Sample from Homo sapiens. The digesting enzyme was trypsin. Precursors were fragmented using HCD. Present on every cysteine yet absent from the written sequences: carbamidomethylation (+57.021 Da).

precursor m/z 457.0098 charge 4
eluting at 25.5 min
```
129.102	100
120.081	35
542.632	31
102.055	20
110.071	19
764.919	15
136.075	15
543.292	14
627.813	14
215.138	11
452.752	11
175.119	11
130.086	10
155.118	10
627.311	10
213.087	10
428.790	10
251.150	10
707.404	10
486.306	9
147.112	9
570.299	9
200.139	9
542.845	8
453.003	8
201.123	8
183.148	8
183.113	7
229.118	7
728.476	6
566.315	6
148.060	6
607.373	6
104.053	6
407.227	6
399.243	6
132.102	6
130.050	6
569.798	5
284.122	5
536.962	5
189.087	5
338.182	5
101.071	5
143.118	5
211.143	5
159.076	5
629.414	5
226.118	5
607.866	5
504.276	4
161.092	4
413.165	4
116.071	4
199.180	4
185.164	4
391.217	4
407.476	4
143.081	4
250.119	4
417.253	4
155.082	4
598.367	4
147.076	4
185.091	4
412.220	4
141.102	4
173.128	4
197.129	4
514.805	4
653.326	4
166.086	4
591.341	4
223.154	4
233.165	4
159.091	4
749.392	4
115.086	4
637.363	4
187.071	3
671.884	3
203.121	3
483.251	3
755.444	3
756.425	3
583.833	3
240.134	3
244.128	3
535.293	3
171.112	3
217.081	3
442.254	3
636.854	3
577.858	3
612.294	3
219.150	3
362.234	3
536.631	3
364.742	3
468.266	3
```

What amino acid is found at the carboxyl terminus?
K = lysine.

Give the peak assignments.
mz,ion
147.112,y1+ +K
629.414,y6+
728.476,y7+ +V
364.742,y7++
428.790,y8++ +K
486.306,y9++ +D
542.845,y10++ +L
362.234,y10+++
607.373,y11++ +E
671.884,y12++ +E
707.404,y13++ +A
764.919,y14++ +D
542.632,y15+++ +P
407.227,y15++++
566.315,y16+++ +A
200.139,b2+ +KA
412.220,b4+ +PD
483.251,b5+ +A
612.294,b6+ +E
536.631,b15+++
129.102,y1-H2O+
130.086,y1-NH3+
201.123,y2-NH3+
598.367,y11-H2O++
183.113,b2-NH3+
452.752,precursor-NH3++++
284.122,int(APD)
413.165,int(PDAE)
102.055,imm. E
407.476,y15++++ isotope
453.003,precursor-NH3++++ isotope
536.962,b15+++ isotope

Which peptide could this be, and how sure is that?
KAPDAEELDKVARLAAK
Reliability: 99%